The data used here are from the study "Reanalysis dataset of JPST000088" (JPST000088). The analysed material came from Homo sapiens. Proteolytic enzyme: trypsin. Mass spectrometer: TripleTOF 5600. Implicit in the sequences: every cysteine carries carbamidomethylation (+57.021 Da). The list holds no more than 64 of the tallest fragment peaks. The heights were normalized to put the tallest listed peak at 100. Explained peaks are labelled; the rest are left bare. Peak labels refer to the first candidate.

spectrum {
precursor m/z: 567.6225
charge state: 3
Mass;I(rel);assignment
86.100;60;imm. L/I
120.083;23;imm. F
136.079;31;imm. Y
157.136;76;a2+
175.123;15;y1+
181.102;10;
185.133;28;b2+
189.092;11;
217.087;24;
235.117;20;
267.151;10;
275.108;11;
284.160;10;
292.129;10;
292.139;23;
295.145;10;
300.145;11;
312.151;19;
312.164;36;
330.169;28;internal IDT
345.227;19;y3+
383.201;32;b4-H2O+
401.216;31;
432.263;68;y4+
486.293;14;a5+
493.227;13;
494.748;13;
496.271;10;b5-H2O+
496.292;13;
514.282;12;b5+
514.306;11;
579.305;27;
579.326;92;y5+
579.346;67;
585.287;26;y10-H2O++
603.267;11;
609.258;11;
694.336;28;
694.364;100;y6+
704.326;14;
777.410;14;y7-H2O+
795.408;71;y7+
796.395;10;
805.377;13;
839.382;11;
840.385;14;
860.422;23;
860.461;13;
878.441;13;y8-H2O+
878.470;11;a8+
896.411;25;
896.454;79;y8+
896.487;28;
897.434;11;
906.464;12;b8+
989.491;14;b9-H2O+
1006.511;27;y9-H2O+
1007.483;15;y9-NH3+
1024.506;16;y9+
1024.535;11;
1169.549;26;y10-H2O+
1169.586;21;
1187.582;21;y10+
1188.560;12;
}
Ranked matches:
1. AIDTIYQTTDFSGIR - very strong
Modifications: none | Calculated mass: 1699.8417 Da | Mass error: +2.3 ppm | Matched intensity: 60% | Species: Homo sapiens